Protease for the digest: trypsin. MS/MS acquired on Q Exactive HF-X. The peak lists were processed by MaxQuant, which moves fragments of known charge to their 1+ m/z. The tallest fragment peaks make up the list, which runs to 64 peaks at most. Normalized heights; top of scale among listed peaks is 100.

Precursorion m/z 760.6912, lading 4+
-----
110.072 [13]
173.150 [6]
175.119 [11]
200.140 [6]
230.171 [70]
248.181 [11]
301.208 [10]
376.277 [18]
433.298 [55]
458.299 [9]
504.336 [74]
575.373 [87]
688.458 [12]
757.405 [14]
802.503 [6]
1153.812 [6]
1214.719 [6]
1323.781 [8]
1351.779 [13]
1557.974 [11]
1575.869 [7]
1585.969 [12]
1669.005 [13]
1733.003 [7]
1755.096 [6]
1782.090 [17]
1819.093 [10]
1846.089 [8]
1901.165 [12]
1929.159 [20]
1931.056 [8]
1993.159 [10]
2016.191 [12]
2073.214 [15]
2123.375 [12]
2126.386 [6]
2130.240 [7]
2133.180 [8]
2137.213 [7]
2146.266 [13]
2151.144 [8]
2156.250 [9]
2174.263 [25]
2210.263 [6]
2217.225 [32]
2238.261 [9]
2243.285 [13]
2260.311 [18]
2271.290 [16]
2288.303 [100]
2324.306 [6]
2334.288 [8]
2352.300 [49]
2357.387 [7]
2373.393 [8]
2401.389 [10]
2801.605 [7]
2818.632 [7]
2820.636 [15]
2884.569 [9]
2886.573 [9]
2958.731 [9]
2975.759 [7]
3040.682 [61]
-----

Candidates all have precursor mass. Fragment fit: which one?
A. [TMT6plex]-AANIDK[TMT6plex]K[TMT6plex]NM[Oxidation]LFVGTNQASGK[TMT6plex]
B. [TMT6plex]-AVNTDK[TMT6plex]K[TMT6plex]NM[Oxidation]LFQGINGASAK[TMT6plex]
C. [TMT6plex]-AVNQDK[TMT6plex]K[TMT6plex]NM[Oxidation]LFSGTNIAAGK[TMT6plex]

[TMT6plex]-AVNQDK[TMT6plex]K[TMT6plex]NM[Oxidation]LFSGTNIAAGK[TMT6plex], choice C. How many b and y ions match? 3 for A, 3 for B and 15 for C.

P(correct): 0.99
Annotation: 230.171 [cleaved tag], 301.208 [b1], 376.277 [y1], 433.298 [y2], 504.336 [y3], 575.373 [y4], 688.458 [y5], 757.405 [b5], 802.503 [y6], 1557.974 [a8], 1585.969 [b8], 1669.005 [b9-CH4SO], 1733.003 [b9], 1782.090 [b10-CH4SO], 1846.089 [b10], 1929.159 [b11-CH4SO], 1993.159 [b11], 2016.191 [b12-CH4SO], 2073.214 [b13-CH4SO], 2137.213 [b13], 2174.263 [b14-CH4SO], 2210.263 [a14], 2238.261 [b14], 2288.303 [b15-CH4SO], 2324.306 [a15], 2334.288 [b15-H2O], 2352.300 [b15], 2401.389 [b16-CH4SO]